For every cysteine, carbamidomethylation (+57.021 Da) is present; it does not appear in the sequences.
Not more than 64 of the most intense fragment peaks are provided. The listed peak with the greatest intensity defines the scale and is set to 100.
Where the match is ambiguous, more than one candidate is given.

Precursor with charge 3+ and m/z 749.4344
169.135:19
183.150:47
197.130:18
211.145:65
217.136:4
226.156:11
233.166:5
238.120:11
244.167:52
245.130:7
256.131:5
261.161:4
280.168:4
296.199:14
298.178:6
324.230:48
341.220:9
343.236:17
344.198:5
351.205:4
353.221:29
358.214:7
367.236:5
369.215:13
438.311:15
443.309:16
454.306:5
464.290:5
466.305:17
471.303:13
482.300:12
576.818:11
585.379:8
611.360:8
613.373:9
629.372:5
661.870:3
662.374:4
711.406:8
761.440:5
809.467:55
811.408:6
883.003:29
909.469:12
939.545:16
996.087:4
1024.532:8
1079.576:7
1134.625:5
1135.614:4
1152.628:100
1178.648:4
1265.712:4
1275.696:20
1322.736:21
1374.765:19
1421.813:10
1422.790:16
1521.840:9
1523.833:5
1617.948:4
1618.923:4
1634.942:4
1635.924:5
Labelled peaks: {"y2": 244.167, "y3": 343.236, "y6": 761.440, "y9": 1152.628, "y9++": 576.818, "y10": 1265.712, "y11": 1322.736, "y11++": 661.870, "y12": 1421.813, "y12++": 711.406, "y14++": 809.467, "y15++": 883.003, "y16++": 939.545, "y17++": 996.087, "b3": 256.131, "b4": 369.215, "b5": 482.300, "b6": 629.372, "y2-H2O": 226.156, "y9-H2O": 1134.625, "b3-H2O": 238.120, "b4-H2O": 351.205, "b5-H2O": 464.290, "b6-H2O": 611.360, "a4": 341.220, "a5": 454.306, "int(PV-CO)": 169.135, "int(PL-CO)": 183.150, "int(PV)": 197.130, "int(PL)": 211.145, "int(FP-CO)": 217.136, "int(LF-CO)": 233.166, "int(FP)": 245.130, "int(LF)": 261.161, "int(SPL-H2O)": 280.168, "int(PVV)": 296.199, "int(SPL)": 298.178, "int(PLL)": 324.230, "int(FPV)": 344.198, "int(PVVG)": 353.221, "int(LFP)": 358.214, "int(VGIP)": 367.236, "int(PVVGI)": 466.305, "int(PLLF)": 471.303, "y11++ isotope": 662.374}
Match: ASPLLFPVVGIPFFRFDVPK
Confidence in the match: 99%
Molecular formula: C113H168N24O24 | Precursor mass error: +6.7 ppm | Bond coverage: 11 of 19 | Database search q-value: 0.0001 | Measured neutral mass: 2245.281 Da | Residues the ladder does not order: A1-P3, P7-V8, P12-F14, R15-D17, P19-K20

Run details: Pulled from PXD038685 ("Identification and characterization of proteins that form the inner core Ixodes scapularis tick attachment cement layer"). Species in the dataset: Ixodes scapularis and Oryctolagus cuniculus. Laser-captured cement from skin cryosections extracted in urea buffer, reduced (TCEP), alkylated (iodoacetamide), trypsin-digested in solution; nanoflow reversed-phase C18 LC-MS/MS on Easy NanoLC II with Q Exactive, searched against tick and rabbit proteins. Sample conditions: extract: urea protein extract, trypsin digest. Proteins were subjected to digestion with trypsin. These spectra were measured on Q Exactive HF.